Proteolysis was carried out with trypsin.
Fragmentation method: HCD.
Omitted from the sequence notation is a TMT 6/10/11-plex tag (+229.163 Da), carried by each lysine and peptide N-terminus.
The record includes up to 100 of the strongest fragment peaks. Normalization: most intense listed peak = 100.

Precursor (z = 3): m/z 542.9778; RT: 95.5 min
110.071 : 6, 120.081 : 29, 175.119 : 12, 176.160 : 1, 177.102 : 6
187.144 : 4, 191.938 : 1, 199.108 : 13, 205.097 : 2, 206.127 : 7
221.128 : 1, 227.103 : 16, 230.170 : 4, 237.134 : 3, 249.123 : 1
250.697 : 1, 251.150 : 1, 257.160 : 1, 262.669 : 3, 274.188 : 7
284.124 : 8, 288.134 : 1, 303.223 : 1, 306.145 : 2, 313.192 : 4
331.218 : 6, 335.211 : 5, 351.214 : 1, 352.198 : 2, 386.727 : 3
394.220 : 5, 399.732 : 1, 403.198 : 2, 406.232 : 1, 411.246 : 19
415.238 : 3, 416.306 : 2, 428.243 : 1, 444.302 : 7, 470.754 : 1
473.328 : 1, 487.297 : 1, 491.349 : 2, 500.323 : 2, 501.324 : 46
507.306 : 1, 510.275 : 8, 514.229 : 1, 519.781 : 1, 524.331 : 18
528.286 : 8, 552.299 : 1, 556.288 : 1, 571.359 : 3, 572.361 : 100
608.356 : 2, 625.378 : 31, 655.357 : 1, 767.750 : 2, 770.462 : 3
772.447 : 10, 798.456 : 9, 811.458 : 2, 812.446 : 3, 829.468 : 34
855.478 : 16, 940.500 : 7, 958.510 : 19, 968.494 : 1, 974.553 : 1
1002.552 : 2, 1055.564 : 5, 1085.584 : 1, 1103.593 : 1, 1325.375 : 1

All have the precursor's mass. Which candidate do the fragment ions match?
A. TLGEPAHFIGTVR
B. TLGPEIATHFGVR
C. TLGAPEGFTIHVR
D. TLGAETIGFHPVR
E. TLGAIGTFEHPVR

C, that is, TLGAPEGFTIHVR.

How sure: 99%
Fragment matches:
110.07 imm H
120.08 imm F
175.12 y1
177.10 internal GF-CO
199.11 internal PE-CO
205.10 internal GF
206.13 y3^2
221.13 internal FT-CO
227.10 internal PE
230.17 tag ion
237.13 internal HV
249.12 internal FT
251.15 internal IH
257.16 y2-NH3
262.67 y4^2
274.19 y2
284.12 internal PEG
288.13 internal GFT-H2O
303.22 a1
306.15 internal GFT
313.19 y5^2
331.22 b1
352.20 internal TIH
386.73 y6^2
394.22 y3-NH3
406.23 y7-H2O^2
411.25 y3
415.24 y7^2
416.31 a2
444.30 b2
470.75 y8-H2O^2
473.33 a3
501.32 b3
507.31 y4-NH3
524.33 y4
528.29 y9^2
572.36 b4
608.36 y5-NH3
625.38 y5
770.46 a6
772.45 y6
798.46 b6
811.46 y7-H2O
812.45 y7-NH3
829.47 y7
855.48 b7
940.50 y8-H2O
958.51 y8
974.55 a8
1002.55 b8
1055.56 y9
1085.58 b9-H2O
1103.59 b9